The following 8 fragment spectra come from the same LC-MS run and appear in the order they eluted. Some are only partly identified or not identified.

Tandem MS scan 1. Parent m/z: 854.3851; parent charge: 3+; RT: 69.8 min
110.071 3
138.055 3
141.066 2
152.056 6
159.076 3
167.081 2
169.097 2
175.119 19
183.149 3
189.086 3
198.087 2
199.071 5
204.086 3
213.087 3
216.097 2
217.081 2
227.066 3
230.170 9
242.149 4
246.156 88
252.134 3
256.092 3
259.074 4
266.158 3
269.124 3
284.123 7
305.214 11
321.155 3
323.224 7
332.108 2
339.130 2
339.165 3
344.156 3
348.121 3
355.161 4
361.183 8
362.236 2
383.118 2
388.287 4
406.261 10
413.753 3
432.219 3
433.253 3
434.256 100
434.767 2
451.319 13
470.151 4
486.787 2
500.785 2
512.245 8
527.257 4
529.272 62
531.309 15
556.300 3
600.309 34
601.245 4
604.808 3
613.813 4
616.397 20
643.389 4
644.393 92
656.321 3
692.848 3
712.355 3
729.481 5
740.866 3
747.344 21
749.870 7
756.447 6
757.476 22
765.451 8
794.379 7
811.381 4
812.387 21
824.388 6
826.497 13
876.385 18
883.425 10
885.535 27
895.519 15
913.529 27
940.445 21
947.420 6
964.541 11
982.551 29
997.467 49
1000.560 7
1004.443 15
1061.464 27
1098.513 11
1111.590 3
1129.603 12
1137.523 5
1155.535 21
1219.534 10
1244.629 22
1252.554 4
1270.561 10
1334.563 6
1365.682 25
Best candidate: [+304.2071]-EPLLSS[+79.9663]SEN[+0.9840]GTGGAEM[+15.9949]APADAR, 0.90
Mods: a TMTpro tag on the N-terminus, phosphorylation on S6, deamidation on N9 and oxidation on M16 | Share of listed intensity explained: 74% | Organism: Mus musculus
Identified fragments: {"175.119": "y1", "246.156": "y2", "361.183": "y3", "432.219": "y4", "529.272": "y5", "600.309": "y6", "747.344": "y7", "876.385": "y8", "947.420": "y9", "1004.443": "y10", "1061.464": "y11", "1219.534": "y13", "1334.563": "y14", "434.256": "b1", "531.309": "b2", "644.393": "b3", "757.476": "b4", "344.156": "y3-NH3", "512.245": "y5-NH3", "812.387": "y8-CH4SO", "883.425": "y9-CH4SO", "940.445": "y10-CH4SO", "997.467": "y11-CH4SO", "1098.513": "y12-CH4SO", "1155.535": "y13-CH4SO", "1270.561": "y14-CH4SO", "826.497": "b5-H2O", "913.529": "b6-H3PO4", "1000.560": "b7-H3PO4", "1129.603": "b8-H3PO4", "1244.629": "b9-H3PO4", "406.261": "a1", "616.397": "a3", "729.481": "a4", "141.066": "int GT-H2O", "159.076": "int GT", "169.097": "int AP", "189.086": "int SE-CO", "198.087": "int GTG-H2O", "199.071": "int SE-H2O", "216.097": "int GTG", "217.081": "int SE", "284.123": "int PAD", "332.108": "int SEN[+0.9840]", "348.121": "int AEM[+15.9949]", "355.161": "int APAD", "305.214": "intact tag"}

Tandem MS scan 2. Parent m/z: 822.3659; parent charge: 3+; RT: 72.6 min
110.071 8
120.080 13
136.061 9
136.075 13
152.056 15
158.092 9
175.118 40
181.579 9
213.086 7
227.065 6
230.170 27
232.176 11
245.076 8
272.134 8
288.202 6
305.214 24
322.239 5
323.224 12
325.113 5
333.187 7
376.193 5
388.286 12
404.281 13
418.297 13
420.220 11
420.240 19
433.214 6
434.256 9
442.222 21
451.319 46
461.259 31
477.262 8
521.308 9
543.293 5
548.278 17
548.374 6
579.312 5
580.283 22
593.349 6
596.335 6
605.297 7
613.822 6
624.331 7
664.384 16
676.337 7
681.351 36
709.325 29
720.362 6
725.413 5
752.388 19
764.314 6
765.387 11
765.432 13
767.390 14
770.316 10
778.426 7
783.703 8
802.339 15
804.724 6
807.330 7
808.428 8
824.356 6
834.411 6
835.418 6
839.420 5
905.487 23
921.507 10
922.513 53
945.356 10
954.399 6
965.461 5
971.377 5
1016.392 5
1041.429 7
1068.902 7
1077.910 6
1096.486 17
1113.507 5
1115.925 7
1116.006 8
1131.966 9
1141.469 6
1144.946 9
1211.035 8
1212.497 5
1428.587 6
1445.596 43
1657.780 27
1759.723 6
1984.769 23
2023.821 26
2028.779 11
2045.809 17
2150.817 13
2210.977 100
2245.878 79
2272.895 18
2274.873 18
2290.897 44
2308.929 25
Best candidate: [+304.2071]-RFPTDY[+79.9663]ASTSEDEFGSNR at M+2, 0.80; alternatively [+304.2071]-RFPTDYAS[+79.9663]TSEDEFGSNR at M+2, 0.10
Organism: Mus musculus
Identified fragments (top candidate): {"175.118": "y1", "376.193": "y3", "433.214": "y4", "580.283": "y5", "709.325": "y6", "824.356": "y7", "1141.469": "y10", "921.507": "b5", "461.259": "b5^2", "158.092": "y1-NH3", "272.134": "y2-NH3", "807.330": "y7-NH3", "1984.769": "y17-H2O", "120.080": "imm(F)", "136.075": "imm(Y)", "305.214": "intact tag", "922.513": "b5+i"}

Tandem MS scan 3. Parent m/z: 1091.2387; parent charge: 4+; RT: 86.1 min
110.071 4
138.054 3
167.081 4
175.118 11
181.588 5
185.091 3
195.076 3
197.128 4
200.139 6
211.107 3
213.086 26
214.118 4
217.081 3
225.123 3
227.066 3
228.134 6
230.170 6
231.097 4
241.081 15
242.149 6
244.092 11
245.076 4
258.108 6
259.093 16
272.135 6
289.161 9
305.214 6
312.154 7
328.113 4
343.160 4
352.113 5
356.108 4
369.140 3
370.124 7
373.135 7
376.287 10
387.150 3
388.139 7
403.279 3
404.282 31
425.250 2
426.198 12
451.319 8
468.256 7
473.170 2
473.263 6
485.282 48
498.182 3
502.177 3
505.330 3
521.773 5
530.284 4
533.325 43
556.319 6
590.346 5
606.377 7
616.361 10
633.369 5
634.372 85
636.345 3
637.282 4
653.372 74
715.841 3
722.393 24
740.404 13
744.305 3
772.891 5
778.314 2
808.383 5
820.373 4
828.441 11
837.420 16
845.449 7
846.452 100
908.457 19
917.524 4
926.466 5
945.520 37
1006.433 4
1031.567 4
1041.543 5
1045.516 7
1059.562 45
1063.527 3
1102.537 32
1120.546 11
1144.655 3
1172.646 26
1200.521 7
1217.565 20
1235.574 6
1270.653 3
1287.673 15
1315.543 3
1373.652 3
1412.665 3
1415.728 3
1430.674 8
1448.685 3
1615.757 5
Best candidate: [+304.2071]-VETPDVNLDQEEEIQMET[+79.9663]DEGQGGVN[+0.9840]GHADSPAPVNR, 0.85
Mods: a TMTpro tag on the N-terminus, phosphorylation on T18 and deamidation on N26 | Share of listed intensity explained: 88% | Organism: Mus musculus
Identified fragments: {"175.118": "y1", "289.161": "y2", "485.282": "y4", "556.319": "y5", "653.372": "y6", "740.404": "y7", "926.466": "y9", "1063.527": "y10", "1120.546": "y11", "1235.574": "y12", "1448.685": "y15", "404.282": "b1", "533.325": "b2", "634.372": "b3", "846.452": "b5", "945.520": "b6", "1059.562": "b7", "1172.646": "b8", "1287.673": "b9", "1415.728": "b10", "272.135": "y2-NH3", "468.256": "y4-NH3", "636.345": "y6-NH3", "722.393": "y7-H2O", "837.420": "y8-H2O", "908.457": "y9-H2O", "1045.516": "y10-H2O", "1102.537": "y11-H2O", "1217.565": "y12-H2O", "1373.652": "y14-H2O", "1430.674": "y15-H2O", "715.841": "y15-H2O^2", "1615.757": "y17-H2O", "808.383": "y17-H2O^2", "616.361": "b3-H2O", "828.441": "b5-H2O", "1041.543": "b7-H2O", "1270.653": "b9-NH3", "376.287": "a1", "505.330": "a2", "606.377": "a3", "917.524": "a6", "1031.567": "a7", "1144.655": "a8", "167.081": "int SP-H2O", "185.091": "int SP", "197.128": "int PV", "200.139": "int NL-CO", "213.086": "int PD", "214.118": "int VN", "217.081": "int DE-CO", "227.066": "int DE-H2O", "228.134": "int NL", "231.097": "int ET", "241.081": "int EE-H2O", "242.149": "int IQ", "244.092": "int DQ", "245.076": "int DE", "258.108": "int QE", "259.093": "int EE", "312.154": "int PDV", "343.160": "int NLD", "369.140": "int QEE-H2O", "373.135": "int DQE", "387.150": "int QEE", "426.198": "int PDVN", "502.177": "int DQEE", "110.071": "imm(H)", "305.214": "intact tag"}

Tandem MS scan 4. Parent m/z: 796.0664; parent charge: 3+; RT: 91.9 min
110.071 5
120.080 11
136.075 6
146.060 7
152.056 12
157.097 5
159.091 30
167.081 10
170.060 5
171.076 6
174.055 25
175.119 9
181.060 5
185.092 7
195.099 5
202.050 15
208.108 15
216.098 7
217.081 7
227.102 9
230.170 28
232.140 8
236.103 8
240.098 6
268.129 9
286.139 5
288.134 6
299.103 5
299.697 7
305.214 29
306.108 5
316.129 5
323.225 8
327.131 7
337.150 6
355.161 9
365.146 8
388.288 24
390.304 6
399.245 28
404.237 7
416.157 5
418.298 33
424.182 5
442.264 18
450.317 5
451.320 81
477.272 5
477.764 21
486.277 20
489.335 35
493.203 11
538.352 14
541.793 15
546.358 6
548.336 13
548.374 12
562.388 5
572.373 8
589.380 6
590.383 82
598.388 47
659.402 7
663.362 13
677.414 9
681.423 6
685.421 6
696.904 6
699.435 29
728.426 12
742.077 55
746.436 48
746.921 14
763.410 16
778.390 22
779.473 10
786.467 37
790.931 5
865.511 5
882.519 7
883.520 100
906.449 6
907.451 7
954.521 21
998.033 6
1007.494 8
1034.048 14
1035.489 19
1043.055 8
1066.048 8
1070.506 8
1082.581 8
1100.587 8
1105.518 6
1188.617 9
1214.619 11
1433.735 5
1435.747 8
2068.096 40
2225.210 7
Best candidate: none found

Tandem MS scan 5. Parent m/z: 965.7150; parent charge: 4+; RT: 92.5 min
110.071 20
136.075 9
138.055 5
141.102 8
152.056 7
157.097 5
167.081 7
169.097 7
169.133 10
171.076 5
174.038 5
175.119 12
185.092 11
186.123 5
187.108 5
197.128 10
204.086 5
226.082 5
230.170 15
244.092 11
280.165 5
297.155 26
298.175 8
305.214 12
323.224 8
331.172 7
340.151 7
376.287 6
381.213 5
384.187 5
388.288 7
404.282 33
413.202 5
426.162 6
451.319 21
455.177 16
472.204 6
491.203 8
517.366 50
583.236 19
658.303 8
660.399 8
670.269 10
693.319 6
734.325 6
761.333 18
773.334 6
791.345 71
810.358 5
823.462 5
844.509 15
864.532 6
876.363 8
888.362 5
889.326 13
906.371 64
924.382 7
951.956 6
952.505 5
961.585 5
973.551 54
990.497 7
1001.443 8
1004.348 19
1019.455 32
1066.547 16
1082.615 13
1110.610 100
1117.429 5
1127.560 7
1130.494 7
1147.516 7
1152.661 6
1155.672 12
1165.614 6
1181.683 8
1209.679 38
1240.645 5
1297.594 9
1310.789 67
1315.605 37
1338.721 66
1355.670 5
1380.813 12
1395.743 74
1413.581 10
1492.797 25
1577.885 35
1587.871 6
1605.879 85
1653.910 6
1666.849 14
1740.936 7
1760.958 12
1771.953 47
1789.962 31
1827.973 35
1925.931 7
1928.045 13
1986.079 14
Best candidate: [+304.2071]-VIPTEEHVEGPLPSPVTNGTSPAQLN[+0.9840]GGS[+79.9663]VC[+57.0215]SSR at M+1, 0.90
Mods: a TMTpro tag on the N-terminus, deamidation on N26, phosphorylation on S29 and carbamidomethylation on C31 | Share of listed intensity explained: 69% | Organism: Mus musculus
Identified fragments: {"175.119": "y1", "889.326": "y8", "1004.348": "y9", "1117.429": "y10", "1413.581": "y13", "404.282": "b1", "517.366": "b2", "844.509": "b5", "973.551": "b6", "1110.610": "b7", "1209.679": "b8", "1338.721": "b9", "1395.743": "b10", "1492.797": "b11", "1605.879": "b12", "1789.962": "b14", "1986.079": "b16", "331.172": "y3-H2O", "491.203": "y4-H2O", "734.325": "y7-H3PO4", "791.345": "y8-H3PO4", "906.371": "y9-H3PO4", "1019.455": "y10-H3PO4", "1147.516": "y11-H3PO4", "1315.605": "y13-H3PO4", "658.303": "y13-H3PO4^2", "1587.871": "b12-H2O", "1771.953": "b14-H2O", "376.287": "a1", "1082.615": "a7", "1181.683": "a8", "1577.885": "a12", "141.102": "int PA-CO", "157.097": "int PS-CO", "167.081": "int PS-H2O", "169.097": "int PA", "169.133": "int PV-CO", "185.092": "int PS", "197.128": "int PV", "280.165": "int LPS-H2O", "297.155": "int PAQ", "298.175": "int LPS", "381.213": "int PSPV", "384.187": "int SPAQ", "693.319": "int PTEEHV", "110.071": "imm(H)", "305.214": "intact tag"}

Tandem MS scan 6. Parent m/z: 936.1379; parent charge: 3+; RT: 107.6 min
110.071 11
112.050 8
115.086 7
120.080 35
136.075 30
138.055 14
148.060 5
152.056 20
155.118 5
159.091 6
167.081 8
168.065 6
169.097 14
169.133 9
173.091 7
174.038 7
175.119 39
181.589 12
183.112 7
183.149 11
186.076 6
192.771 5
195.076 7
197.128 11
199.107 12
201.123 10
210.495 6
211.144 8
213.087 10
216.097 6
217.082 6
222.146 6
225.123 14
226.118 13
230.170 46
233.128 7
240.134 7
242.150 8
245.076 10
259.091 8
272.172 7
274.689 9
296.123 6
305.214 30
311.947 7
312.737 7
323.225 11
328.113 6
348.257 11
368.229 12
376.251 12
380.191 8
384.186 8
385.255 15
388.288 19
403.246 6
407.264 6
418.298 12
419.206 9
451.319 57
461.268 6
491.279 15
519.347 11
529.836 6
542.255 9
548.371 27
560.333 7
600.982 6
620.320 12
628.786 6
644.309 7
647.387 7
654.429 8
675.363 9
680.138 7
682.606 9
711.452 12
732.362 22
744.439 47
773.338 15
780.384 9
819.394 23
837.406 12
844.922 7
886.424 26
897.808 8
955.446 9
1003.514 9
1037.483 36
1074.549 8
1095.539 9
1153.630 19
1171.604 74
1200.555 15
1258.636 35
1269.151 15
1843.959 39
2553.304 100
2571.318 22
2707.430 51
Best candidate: [+304.2071]-SS[+79.9663]VDLSQVSM[+15.9949]LSPAALSPASSSQR at M+1, 0.55; alternatively [+304.2071]-S[+79.9663]SVDLSQVSM[+15.9949]LSPAALSPASSSQR at M+1, 0.35
Identified fragments (top candidate): {"175.119": "y1", "732.362": "y7", "819.394": "y8", "1003.514": "y10", "1074.549": "y11", "1171.604": "y12", "1258.636": "y13", "773.338": "b4", "886.424": "b5", "461.268": "b2-H3PO4", "560.333": "b3-H3PO4", "675.363": "b4-H3PO4", "955.446": "b6-H2O", "305.214": "intact tag"}

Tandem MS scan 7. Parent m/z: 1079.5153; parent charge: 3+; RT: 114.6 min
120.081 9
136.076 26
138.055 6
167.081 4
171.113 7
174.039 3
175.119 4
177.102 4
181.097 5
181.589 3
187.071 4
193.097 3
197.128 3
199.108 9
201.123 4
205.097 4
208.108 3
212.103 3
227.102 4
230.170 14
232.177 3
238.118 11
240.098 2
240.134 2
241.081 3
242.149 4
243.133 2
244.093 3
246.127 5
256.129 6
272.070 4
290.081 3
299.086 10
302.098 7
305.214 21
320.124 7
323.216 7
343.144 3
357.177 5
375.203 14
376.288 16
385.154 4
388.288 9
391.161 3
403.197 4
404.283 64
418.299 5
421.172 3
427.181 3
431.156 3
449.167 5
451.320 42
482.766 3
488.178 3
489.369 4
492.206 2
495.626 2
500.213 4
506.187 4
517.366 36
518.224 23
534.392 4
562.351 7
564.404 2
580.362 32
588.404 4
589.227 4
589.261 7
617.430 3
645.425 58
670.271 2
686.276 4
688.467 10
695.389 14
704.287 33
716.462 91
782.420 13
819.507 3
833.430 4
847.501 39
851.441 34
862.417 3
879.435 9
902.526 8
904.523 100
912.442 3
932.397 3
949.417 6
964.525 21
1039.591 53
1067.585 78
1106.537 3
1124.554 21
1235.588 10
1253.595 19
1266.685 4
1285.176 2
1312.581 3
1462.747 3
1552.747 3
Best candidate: [+304.2071]-VLQAMGYPTGFDADIEC[+57.0215]IS[+79.9663]SDEK[+304.2071] at M+2, 0.98
Mods: a TMTpro tag on the N-terminus, carbamidomethylation on C17, phosphorylation on S19 and a TMTpro tag on K23 | Share of listed intensity explained: 79% | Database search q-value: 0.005 | Organism: Mus musculus
Identified fragments: {"451.320": "y1", "580.362": "y2", "695.389": "y3", "782.420": "y4", "949.417": "y5", "404.283": "b1", "517.366": "b2", "645.425": "b3", "716.462": "b4", "847.501": "b5", "904.523": "b6", "1067.585": "b7", "562.351": "y2-H2O", "851.441": "y5-H3PO4", "932.397": "y5-NH3", "964.525": "y6-H3PO4", "482.766": "y6-H3PO4^2", "1124.554": "y7-H3PO4", "1253.595": "y8-H3PO4", "1552.747": "y11-H3PO4", "376.288": "a1", "489.369": "a2", "617.430": "a3", "688.467": "a4", "819.507": "a5", "1039.591": "a7", "171.113": "int PT-CO", "177.102": "int GF-CO", "181.097": "int PT-H2O", "187.071": "int DA", "199.108": "int PT", "205.097": "int GF", "238.118": "int PTG-H2O", "242.149": "int LQ", "243.133": "int IE", "256.129": "int PTG", "272.070": "int EC[+57.0215]-H2O", "290.081": "int EC[+57.0215]", "302.098": "int DAD", "320.124": "int GFD", "391.161": "int GFDA", "403.197": "int PTGF", "421.172": "int TGFD", "449.167": "int FDAD", "518.224": "int PTGFD", "589.261": "int PTGFDA", "120.081": "imm(F)", "136.076": "imm(Y)", "305.214": "intact tag"}

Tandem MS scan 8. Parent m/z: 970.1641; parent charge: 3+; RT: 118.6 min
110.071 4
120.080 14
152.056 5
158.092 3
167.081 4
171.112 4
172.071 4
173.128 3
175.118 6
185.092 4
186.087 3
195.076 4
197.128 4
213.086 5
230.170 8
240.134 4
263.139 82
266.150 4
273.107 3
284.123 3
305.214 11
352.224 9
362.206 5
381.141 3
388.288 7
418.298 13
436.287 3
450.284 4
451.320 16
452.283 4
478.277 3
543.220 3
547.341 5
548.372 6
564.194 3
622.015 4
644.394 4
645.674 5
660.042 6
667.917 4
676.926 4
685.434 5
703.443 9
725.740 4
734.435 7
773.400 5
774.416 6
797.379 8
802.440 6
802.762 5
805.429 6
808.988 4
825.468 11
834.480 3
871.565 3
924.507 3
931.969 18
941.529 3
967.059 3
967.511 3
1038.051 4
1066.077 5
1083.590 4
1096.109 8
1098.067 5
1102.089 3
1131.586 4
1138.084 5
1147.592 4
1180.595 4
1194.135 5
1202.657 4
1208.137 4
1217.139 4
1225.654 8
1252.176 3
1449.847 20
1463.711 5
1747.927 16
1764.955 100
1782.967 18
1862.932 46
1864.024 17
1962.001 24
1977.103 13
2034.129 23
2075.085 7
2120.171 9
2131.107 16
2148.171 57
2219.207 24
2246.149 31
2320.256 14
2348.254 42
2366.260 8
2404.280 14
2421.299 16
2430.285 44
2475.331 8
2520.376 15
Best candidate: [+304.2071]-IERPVS[+79.9663]PLRDAEDVLGNAETVPF, 0.99
Mods: a TMTpro tag on the N-terminus and phosphorylation on S6 | Share of listed intensity explained: 58% | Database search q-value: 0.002 | Organism: Mus musculus | Cleavage: one end was not made by the enzyme
Identified fragments: {"263.139": "y2", "362.206": "y3", "418.298": "b1", "547.341": "b2", "703.443": "b3", "352.224": "b3^2", "450.284": "b5^2", "774.416": "b10^2", "1862.932": "b13", "931.969": "b13^2", "1962.001": "b14", "2075.085": "b15", "1038.051": "b15^2", "2246.149": "b17", "685.434": "b3-H2O", "667.917": "b9-H3PO4^2", "1449.847": "b10-H3PO4", "825.468": "b12-H3PO4^2", "1764.955": "b13-H3PO4", "1864.024": "b14-H3PO4", "1977.103": "b15-H3PO4", "2034.129": "b16-H3PO4", "2148.171": "b17-H3PO4", "2219.207": "b18-H3PO4", "2348.254": "b19-H3PO4", "158.092": "int NA-CO", "171.112": "int LG", "172.071": "int GN", "186.087": "int NA", "197.128": "int PV", "120.080": "imm(F)", "305.214": "intact tag"}

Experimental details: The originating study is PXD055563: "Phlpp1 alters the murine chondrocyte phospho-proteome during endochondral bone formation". Sample: Mus musculus. The sample: material: chondrocytes; extract: phosphopeptide enriched (Fe-NTA); fraction: 03. Digested with trypsin. Spectra were acquired on Orbitrap Fusion Lumos.